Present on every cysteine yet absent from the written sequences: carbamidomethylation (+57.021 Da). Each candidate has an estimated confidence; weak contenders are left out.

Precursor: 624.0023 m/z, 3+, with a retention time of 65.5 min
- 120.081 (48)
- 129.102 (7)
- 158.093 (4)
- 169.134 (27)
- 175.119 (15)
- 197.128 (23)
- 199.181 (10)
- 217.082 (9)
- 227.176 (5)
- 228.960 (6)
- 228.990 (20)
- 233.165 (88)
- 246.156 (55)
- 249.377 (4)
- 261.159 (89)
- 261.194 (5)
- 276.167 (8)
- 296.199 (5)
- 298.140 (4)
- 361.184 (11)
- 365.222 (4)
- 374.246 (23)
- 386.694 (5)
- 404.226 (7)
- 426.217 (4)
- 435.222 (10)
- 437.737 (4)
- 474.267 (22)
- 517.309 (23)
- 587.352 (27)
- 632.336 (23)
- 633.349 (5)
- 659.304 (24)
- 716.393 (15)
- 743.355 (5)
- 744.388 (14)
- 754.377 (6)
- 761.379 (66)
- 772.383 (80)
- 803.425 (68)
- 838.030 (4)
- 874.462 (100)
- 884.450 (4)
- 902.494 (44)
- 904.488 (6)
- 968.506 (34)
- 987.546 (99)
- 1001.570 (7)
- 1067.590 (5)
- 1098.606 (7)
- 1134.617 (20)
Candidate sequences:
#1 KAGDETGLPVVSEILDAR (0.99)
Mods: none; Calculated monoisotopic mass: 1868.9844 Da; Measured neutral mass: 1868.985 Da
Fragment ions:
- b3-H2O++, 120.081
- y1-NH3, 158.093
- int PV-CO, 169.134
- y1, 175.119
- int PV, 197.128
- int IL-CO, 199.181
- int SE, 217.082
- int IL, 227.176
- y2, 246.156
- int PVV, 296.199
- y3, 361.184
- b8++, 386.694
- b9-H2O++, 426.217
- b9++, 435.222
- y4, 474.267
- y5, 587.352
- b7, 659.304
- y6, 716.393
- a8, 744.388
- b8-H2O, 754.377
- b8, 772.383
- y7, 803.425
- y8, 902.494
- b10, 968.506
- y9, 1001.570
- y10, 1098.606
Probable second peptide in the scan: IFLLEDLQTR (2+, m/z 624.35): b2 261.159, y2 276.167, b3 374.246, y3 404.226, y4 517.309, y5 632.336, y6 761.379, y7 874.462, y8 987.546, y9 1134.617

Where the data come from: Sample details: organism: Metallosphaera javensis; material: whole cells; treatment: none (host monoculture). Protease for the digest: trypsin. Spectra were recorded on Orbitrap Exploris 480 using HCD fragmentation.